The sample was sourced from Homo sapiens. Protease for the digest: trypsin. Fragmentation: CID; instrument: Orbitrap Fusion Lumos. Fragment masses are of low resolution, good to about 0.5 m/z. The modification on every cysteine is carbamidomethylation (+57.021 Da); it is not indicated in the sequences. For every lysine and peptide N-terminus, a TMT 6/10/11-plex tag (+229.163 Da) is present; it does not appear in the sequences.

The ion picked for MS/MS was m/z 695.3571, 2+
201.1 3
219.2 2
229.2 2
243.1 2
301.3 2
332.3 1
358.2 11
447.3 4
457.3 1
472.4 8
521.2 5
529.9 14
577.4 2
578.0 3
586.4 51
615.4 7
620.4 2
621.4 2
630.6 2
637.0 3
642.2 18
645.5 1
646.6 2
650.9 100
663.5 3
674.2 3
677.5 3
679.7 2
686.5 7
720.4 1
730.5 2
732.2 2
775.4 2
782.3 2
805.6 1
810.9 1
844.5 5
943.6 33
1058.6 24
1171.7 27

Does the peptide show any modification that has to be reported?
No.

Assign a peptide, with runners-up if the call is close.
AGTGVDNVDLEA - 99%

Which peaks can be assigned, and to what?
943.6	b8
1171.7	b10
1058.6	b9
358.2	b2
615.4	b5
686.5	precursor-18^2
844.5	b7
447.3	y4
201.1	y2-18
730.5	b6
775.4	y7
219.2	y2
301.3	b1
332.3	y3